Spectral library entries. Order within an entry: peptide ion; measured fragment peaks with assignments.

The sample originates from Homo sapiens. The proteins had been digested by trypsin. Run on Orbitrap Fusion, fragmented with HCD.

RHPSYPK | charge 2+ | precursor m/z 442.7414
129.102 20 y1-H2O
130.086 5 y1-NH3
136.076 31 Y immonium
139.098 2
143.118 2
147.113 14 y1
157.108 3
158.092 6
160.076 3
173.428 4
175.119 10
178.087 10
209.129 2
215.114 3
216.628 3
223.108 100
225.632 2
226.155 10 y2-H2O
230.625 7 b4-H2O^2
232.141 4
235.120 5
239.631 4 b4^2
244.166 35 y2
249.146 3
251.102 9
255.146 3
265.118 2
277.142 6 b2-NH3
294.167 9 b2
298.159 3
312.128 3
321.165 4 b5^2
329.156 6
346.184 5
356.174 2 y6-NH3^2
363.208 3
372.233 2
383.174 3
400.193 2
402.728 3
407.230 2 y3
417.221 8
450.257 2 a4
460.243 13 b4-H2O
461.234 4
478.254 12 b4
487.227 3
497.248 3
504.253 44
583.313 3
591.317 4 y5
595.309 3
596.304 7
597.290 2
611.301 3
613.207 3
613.322 61 a5
615.285 14
617.276 3
623.298 2
624.295 3 b5-NH3
633.296 53
641.318 32 b5
756.381 6
Confidence in the match: near certain

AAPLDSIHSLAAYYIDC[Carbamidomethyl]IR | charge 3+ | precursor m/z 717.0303
136.076 61 Y immonium
143.082 10 b2
163.112 5
175.119 12 y1
183.149 18 internal-PL-CO
211.145 8 internal-PL
226.119 4
249.160 6
299.140 7
326.171 12 internal-PLD
332.177 9
341.146 12
366.688 12
375.693 23
395.192 7
413.202 8 internal-PLDS
418.238 10
423.230 9
432.236 11
448.234 33 y3
454.229 20
467.754 25
498.292 4
503.272 15 b10^2
508.276 10
540.240 5
553.298 10
563.262 55 y4
565.259 5
635.338 7
663.349 11 internal-PLDSIH
670.372 18
676.346 71 y5
724.362 6
732.362 9 y12-H2O^2
741.367 5 y12^2
741.866 7 y12^2 13C
750.381 8
795.406 5
839.409 71 y6
845.457 5
863.469 7
882.542 100
899.442 4
899.929 5
934.500 14
955.973 5
956.490 4
981.612 24
987.527 6 b10-H2O
1002.474 36 y7
1004.000 6 y17^2
1004.493 16
1005.018 8
1005.537 31 b10
1073.512 30 y8
1076.568 7 b11
1094.697 10
1144.546 30 y9
1147.604 10 b12
1168.604 11
1257.633 12 y10
1344.663 18 y11
1481.717 9 y12
Confidence in the match: near certain

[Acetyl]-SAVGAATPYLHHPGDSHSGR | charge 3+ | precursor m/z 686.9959
120.413 7
127.148 5
129.102 24
132.073 6
136.075 9 Y immonium
147.112 11
175.120 9 y1
183.076 44 b2-H2O
186.749 8
201.087 10 b2
203.428 7
228.131 9
244.164 10
272.160 14 a3
300.155 17 b3
356.217 10
357.175 35 b4
420.672 9
428.218 11 b5
543.272 36 y5
637.778 10
648.328 12 internal-PYLHH
652.200 11
678.864 11
721.351 11 y13-H2O^2
730.347 52 y13^2
780.875 23 y14^2
788.150 10
807.885 10 y15-NH3^2
812.367 100 y8
825.423 10
828.442 15
843.421 13
844.415 25
851.925 11
871.405 14 y17-H2O^2
880.415 69 y17^2
893.445 16
928.993 9
930.468 13
948.473 14
949.429 37 y9
973.483 11
1019.530 13
1086.487 19 y10
1460.727 13
1573.229 10
Confidence in the match: near certain

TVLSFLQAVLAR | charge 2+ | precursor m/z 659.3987
120.081 11 F immonium
128.107 2
129.102 2
163.112 9
173.129 87 a2
175.119 11 y1
185.165 1 internal-VL-CO
201.124 55 b2
207.113 3 internal-SF-CO
213.161 1 internal-VL
229.129 2 y2-NH3
233.165 4 internal-FL-CO
235.108 3 internal-SF
242.150 3 internal-LQ
246.156 6 y2
261.161 2 internal-FL
269.187 2
270.145 1
284.197 1 internal-AVL
296.198 2 b3-H2O
299.172 2 internal-QAV
303.169 2
313.188 1 internal-LQA
314.207 6 b3
318.146 2
320.200 1
330.181 10 internal-LSF-H2O
342.215 3 y3-NH3
348.191 6 internal-LSF
359.241 11 y3
365.223 2
383.229 6 b4-H2O
389.220 2 internal-FLQ
399.204 2
401.242 2 b4
412.257 2 internal-LQAV
413.214 2
417.215 2
431.230 3
433.283 1
458.309 12 y4
460.256 1 internal-FLQA
461.277 1 internal-LSFL
512.293 2
529.347 28 y5
530.282 2
530.366 4
547.290 3
639.395 3
640.381 7 y6-NH3
643.379 2 b6-H2O
646.358 2
657.405 54 y6
753.463 2 y7-NH3
759.443 2
770.489 58 y7
917.559 47 y8
986.586 4 y9-H2O
987.574 3
1004.591 100 y9
1014.581 2
1099.661 5 y10-H2O
1117.674 88 y10
1119.661 2
Confidence in the match: near certain

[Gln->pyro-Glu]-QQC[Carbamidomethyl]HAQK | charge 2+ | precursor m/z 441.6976
129.065 15
129.102 100 y1-H2O
130.086 22 y1-NH3
133.042 16 C(cam) immonium
147.113 39 y1
158.092 8
167.093 9
175.119 53
185.104 6
209.103 10
212.104 6 a2
222.125 7
226.154 8
234.146 7
239.150 39
240.098 13 b2
240.134 9
256.175 9
257.160 7 y2-H2O
258.145 14 y2-NH3
266.126 7
298.097 11
301.188 12
303.131 7
315.170 6
319.672 19
322.154 8 y5^2
328.677 46
346.209 18 y3
366.134 6
369.132 7 internal-C[Carbamidomethyl]HA
384.198 36
391.697 6
392.707 69
401.214 17
401.712 22
413.235 16
424.232 6
433.191 9 prec-NH3^2
446.178 9
453.781 7
483.266 9 y4
492.164 11
496.251 6
501.278 15
509.193 26 a4
519.291 37
520.163 12 b4-NH3
537.186 48 b4
580.240 18
608.223 26 b5
610.293 7
611.287 11
619.305 7
625.260 16
628.315 80
628.713 7
638.333 14
643.301 14 y5
656.347 44
725.361 7
737.405 7
744.373 14
755.418 18
Confidence in the match: near certain

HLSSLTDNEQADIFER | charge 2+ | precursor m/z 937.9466
124.648 7
129.102 13
140.070 6
141.347 6
141.755 6
148.048 21
148.058 27
148.080 19
151.704 8
169.133 12
173.428 17
175.118 16 y1
178.134 11
213.087 10
223.155 69 a2
226.155 22
230.115 10
251.150 100 b2
258.145 9
283.386 7
290.162 12
323.134 14
325.016 9
338.182 13 b3
341.147 9
376.856 8
437.244 12
452.235 10
460.254 10
468.919 9
483.907 8
510.291 8
527.276 8
534.266 13
564.314 31 y4
631.295 17
659.531 8
853.824 10
864.854 13
878.449 12 y7
892.440 13
929.444 29 prec-NH3^2
929.934 14
1060.545 20
1067.530 46
1121.520 17 y9
1122.531 21 y9 13C
1236.540 12 y10
1292.653 13
1293.629 15
1307.203 10
1311.573 11 b12
1337.598 15 y11
1338.583 19
1450.702 13 y12
1538.750 11
1607.734 11 y14-NH3
1624.757 53 y14
1625.748 64 y14 13C
1626.729 13
1851.401 10
Confidence in the match: near certain